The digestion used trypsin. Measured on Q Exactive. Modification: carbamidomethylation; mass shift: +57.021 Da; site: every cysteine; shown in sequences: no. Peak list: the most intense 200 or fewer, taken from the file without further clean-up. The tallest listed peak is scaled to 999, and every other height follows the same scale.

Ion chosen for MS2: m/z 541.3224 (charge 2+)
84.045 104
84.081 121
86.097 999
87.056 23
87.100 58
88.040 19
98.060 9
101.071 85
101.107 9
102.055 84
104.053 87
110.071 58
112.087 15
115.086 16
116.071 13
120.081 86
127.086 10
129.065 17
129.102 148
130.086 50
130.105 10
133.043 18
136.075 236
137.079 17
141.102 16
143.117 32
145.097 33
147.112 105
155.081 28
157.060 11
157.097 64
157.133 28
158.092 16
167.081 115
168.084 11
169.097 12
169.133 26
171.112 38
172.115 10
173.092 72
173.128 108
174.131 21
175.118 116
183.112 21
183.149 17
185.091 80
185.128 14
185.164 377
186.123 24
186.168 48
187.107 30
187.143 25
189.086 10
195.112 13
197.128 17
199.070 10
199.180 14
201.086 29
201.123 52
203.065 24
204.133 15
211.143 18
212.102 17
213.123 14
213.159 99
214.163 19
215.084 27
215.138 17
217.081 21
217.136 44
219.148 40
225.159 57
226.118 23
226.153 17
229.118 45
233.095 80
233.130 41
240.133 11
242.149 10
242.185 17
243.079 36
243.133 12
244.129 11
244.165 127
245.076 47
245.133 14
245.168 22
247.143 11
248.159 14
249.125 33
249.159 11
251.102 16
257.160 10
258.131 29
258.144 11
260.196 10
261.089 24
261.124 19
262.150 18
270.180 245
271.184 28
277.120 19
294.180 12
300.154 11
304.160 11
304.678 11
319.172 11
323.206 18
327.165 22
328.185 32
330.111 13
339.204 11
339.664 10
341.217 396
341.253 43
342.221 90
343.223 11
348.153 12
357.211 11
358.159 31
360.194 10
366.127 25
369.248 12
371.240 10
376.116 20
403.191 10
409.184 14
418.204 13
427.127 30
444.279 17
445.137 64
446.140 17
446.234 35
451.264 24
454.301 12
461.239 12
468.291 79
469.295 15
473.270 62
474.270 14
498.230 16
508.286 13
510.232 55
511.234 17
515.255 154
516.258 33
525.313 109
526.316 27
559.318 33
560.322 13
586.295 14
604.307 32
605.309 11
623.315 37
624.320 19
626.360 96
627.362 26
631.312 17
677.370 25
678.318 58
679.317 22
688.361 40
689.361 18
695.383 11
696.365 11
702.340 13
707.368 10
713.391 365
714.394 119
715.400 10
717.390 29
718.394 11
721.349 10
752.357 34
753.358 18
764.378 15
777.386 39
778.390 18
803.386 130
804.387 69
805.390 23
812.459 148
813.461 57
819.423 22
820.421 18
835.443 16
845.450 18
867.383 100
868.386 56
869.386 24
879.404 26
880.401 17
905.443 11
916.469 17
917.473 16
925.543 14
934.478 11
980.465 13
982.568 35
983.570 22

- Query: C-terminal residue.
  Arginine (R)

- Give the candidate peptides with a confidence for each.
  VGLVSTGPPVR (0.99)

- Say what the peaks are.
  175.118: y1, 371.240: y3, 468.291: y4, 525.313: y5, 626.360: y6, 713.391: y7, 812.459: y8, 925.543: y9, 982.568: y10, 157.097: b2, 270.180: b3, 369.248: b4, 158.092: y1-NH3, 257.160: y2-NH3, 451.264: y4-NH3, 508.286: y5-NH3, 304.678: y6-H2O++, 695.383: y7-H2O, 696.365: y7-NH3, 129.102: a2, 242.185: a3, 341.253: a4, 294.180: internal-PPV, 357.211: internal-GLVS, 86.097: immonium L/I, 112.087: immonium R-NH3, 87.100: immonium L/I 13C, 130.105: a2 13C, 271.184: b3 13C, 469.295: y4 13C, 526.316: y5 13C, 627.362: y6 13C, 714.394: y7 13C, 715.400: y7 13C2, 813.461: y8 13C, 983.570: y10 13C